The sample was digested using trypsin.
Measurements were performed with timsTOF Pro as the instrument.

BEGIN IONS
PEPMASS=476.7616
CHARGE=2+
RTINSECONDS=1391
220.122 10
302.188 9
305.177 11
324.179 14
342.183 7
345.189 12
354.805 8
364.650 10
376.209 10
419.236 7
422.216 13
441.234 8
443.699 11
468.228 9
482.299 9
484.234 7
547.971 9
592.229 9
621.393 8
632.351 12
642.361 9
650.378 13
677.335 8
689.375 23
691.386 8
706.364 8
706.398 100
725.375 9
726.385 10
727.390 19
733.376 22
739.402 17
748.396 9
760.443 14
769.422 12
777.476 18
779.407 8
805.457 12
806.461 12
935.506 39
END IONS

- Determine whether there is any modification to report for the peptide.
  None.

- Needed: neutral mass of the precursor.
  951.509 Da. Working: subtract the proton mass 1.00728 from the m/z, then multiply by 2.

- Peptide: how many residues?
  9 residues long.

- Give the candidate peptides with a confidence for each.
  QGRPPLGVE
Reliability: 0.95

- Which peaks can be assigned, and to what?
  220.122 b4++, 324.179 b3-H2O, 342.183 b3, 345.189 b7-NH3++, 422.216 b4-NH3, 632.351 b6-NH3, 689.375 b7-NH3, 706.398 b7, 777.476 a8, 805.457 b8, 806.461 y8-H2O

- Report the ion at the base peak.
  The peak at m/z 706.398 is assigned to b7, which represents the first 7 residues (QGRPPLG), charge 1+.

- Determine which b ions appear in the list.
  b3, b4, b7 and b8.

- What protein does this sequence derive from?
  3-methylmercaptopropionyl-CoA ligase (CCNA_00970, A0A0H3C895), residues 367 to 375.

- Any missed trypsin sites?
  Missed cleavages: none.